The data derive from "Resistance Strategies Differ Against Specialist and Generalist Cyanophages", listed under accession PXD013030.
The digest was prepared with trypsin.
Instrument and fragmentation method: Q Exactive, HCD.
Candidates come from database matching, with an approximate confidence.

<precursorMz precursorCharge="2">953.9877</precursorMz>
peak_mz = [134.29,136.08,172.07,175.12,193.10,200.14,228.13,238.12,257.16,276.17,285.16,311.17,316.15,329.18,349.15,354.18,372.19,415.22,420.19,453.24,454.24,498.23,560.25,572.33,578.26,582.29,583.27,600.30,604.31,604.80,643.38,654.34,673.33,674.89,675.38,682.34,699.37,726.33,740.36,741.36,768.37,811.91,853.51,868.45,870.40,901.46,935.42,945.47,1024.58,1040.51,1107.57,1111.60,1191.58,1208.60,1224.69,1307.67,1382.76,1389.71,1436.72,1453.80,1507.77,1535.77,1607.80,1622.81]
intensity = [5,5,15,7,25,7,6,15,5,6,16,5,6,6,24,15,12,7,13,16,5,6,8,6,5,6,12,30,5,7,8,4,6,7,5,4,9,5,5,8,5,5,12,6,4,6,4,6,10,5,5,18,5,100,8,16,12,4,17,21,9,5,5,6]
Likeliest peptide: [Carbamidomethyl]-GGISVEVPAGLEHNQSQK [low]
What each peak is: {"1208.60": "y11", "600.30": "b6", "1436.72": "y13", "1307.67": "y12", "453.24": "b5-H2O", "285.16": "b3", "354.18": "b4-H2O", "172.07": "b2", "372.19": "b4", "699.37": "b7", "741.36": "y6", "604.80": "y11++", "415.22": "internal-SVEV", "868.45": "y16++", "945.47": "parent-NH3++", "316.15": "internal-SVE", "582.29": "b6-H2O", "1622.81": "y15", "811.91": "y15++", "257.16": "a3", "1040.51": "y9", "604.31": "y5", "1535.77": "y14", "1191.58": "y11-NH3", "654.34": "y12++", "870.40": "y7"}